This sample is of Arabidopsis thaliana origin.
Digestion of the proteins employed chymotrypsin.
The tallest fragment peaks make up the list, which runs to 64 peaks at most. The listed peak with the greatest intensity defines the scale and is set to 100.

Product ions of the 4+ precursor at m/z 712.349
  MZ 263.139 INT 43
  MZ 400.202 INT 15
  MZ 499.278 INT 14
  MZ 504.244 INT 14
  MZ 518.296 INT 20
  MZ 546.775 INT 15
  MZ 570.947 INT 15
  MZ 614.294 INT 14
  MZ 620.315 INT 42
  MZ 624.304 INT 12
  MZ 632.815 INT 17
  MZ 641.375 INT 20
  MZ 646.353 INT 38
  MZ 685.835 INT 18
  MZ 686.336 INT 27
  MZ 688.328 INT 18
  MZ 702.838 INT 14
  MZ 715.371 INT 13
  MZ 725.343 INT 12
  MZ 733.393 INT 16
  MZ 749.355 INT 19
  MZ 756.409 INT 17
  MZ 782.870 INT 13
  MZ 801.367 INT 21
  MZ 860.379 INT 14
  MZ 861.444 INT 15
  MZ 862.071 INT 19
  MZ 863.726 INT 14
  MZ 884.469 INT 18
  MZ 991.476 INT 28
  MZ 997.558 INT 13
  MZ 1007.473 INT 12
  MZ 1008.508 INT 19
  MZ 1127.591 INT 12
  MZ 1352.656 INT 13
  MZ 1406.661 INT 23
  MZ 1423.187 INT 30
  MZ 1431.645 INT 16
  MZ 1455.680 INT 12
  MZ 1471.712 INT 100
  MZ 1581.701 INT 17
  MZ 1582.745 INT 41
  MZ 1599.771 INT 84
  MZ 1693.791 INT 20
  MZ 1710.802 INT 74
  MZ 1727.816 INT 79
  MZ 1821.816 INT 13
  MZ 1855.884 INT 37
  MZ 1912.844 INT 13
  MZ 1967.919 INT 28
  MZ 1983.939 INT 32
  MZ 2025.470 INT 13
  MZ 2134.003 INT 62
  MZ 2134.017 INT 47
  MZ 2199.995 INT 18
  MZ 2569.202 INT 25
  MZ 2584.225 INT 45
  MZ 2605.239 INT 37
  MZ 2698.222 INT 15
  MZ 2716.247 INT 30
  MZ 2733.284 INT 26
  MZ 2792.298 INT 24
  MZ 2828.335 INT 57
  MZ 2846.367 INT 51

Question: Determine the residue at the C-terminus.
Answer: Phenylalanine, F.

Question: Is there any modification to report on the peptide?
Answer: None to report.

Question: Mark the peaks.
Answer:
m/z 263.139: y2+
m/z 400.202: y3+
m/z 499.278: y8++
m/z 518.296: b4+
m/z 624.304: b10++
m/z 641.375: y5+
m/z 646.353: b5+
m/z 685.835: y11++
m/z 686.336: y11++ isotope
m/z 688.328: b11++
m/z 715.371: b6-H2O+
m/z 733.393: b6+
m/z 756.409: y6+
m/z 862.071: b21+++
m/z 884.469: y7+
m/z 991.476: b8+
m/z 997.558: y8+
m/z 1352.656: y11-H2O+
m/z 1471.712: y12+
m/z 1582.745: y13-NH3+
m/z 1599.771: y13+
m/z 1710.802: y14-NH3+
m/z 1727.816: y14+
m/z 1855.884: y15+
m/z 1967.919: y16-NH3+
m/z 2584.225: b21+
m/z 2716.247: y22-NH3+
m/z 2733.284: y22+
m/z 2846.367: p+

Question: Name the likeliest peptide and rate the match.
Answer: IEKFQSEEQQQTEDELQDKIHPF (99%)

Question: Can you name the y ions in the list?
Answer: y2, y3, y5, y6, y7, y8, y11, y12, y13, y14, y15 and y22.